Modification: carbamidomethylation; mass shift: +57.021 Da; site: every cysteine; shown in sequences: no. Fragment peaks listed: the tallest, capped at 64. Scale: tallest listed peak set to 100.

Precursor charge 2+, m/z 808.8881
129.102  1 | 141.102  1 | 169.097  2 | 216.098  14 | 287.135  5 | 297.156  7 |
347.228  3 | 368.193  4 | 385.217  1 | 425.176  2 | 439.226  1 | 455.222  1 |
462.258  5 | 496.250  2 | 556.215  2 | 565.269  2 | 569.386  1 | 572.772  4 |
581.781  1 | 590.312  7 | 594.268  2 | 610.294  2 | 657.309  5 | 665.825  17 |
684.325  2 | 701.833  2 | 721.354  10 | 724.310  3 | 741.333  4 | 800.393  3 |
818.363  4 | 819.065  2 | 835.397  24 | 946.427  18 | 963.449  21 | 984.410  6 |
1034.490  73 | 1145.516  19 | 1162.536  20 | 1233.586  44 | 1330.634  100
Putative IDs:
* SQAPAQAQNMQDSLK, probability 99%
Mods: none | Chemical formula: C65H109N21O25S | Calculated mass: 1615.7624 Da | Precursor mass error: -0.5 ppm | Bond coverage: 11 of 14 | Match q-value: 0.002 | Source protein: Acetohydroxy-acid reductoisomerase (PPAR00522_LOCUS1196, A0A7S0UNF4) | Position in protein: 98-112 | Observed mass: 1615.762 Da | Cleavage: one end was not made by the enzyme | Residues the ladder does not order: S1-Q2, S13-K15
Assigned peaks:
129.10: y1-H2O
141.10: int. AP-CO
169.10: int. AP
216.10: b2
287.14: b3
297.16: int. QAP
347.23: y3
368.19: int. QAPA
455.22: b5
462.26: y4
496.25: int. PAQAQ
565.27: b6-H2O
572.77: y10-H2O^2+
581.78: y10^2+
590.31: y5
610.29: int. PAQAQN
657.31: y12-NH3^2+
665.83: y12^2+
721.35: y6
818.36: y7-NH3
835.40: y7
946.43: y8-NH3
963.45: y8
1034.49: y9
1145.52: y10-NH3
1162.54: y10
1233.59: y11
1330.63: y12

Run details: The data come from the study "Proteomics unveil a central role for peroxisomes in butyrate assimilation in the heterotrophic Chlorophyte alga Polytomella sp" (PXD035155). The sample under study is from Polytomella sp. SAG 198.80. Recorded for this sample: strain: SAG 198.80; material: cells; medium: HBP medium with butyrate (1 gC/L); time: exponential growth phase. Digested with trypsin. Mass spectrometer: Q Exactive HF.